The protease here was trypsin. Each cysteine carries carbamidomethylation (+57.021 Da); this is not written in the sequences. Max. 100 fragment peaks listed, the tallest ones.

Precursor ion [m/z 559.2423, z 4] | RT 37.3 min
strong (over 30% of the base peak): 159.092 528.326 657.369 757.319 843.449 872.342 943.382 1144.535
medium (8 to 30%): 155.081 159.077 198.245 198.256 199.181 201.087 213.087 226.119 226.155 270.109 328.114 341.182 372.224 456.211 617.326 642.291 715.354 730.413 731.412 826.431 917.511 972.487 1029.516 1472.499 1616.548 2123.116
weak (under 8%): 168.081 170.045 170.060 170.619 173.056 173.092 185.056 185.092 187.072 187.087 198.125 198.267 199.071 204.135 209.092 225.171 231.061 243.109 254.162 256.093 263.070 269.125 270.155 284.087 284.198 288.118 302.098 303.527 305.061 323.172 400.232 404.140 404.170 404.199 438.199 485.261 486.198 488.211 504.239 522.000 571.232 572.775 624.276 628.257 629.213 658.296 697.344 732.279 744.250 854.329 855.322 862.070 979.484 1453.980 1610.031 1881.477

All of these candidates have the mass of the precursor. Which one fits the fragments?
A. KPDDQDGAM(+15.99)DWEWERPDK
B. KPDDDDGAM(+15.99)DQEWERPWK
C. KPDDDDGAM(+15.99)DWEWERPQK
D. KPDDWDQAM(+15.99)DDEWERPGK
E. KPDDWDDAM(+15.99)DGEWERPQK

Final answer: E, KPDDWDDAM(+15.99)DGEWERPQK.

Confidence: 0.99
What each peak is:
159.077  int. DA-CO
159.092  immonium W
173.056  int. DG
185.092  int. PD-CO
187.072  int. DA
198.125  int. PQ-CO
213.087  int. PD
226.119  int. PQ
226.155  b2
231.061  int. DD
254.162  int. RP
263.070  int. M(+15.99)D
302.098  int. DDA
323.172  b3-H2O
328.114  int. PDD
341.182  b3
372.224  y3
438.199  b4-H2O
456.211  b4
528.326  y4
572.775  y9^2+
624.276  b5-H2O
642.291  b5
657.369  y5
744.250  int. PDDWDD
757.319  b6
826.431  y6-NH3
843.449  y6
854.329  b7-H2O
855.322  b7-NH3
872.342  b7
943.382  b8
972.487  y7
1029.516  y8
1144.535  y9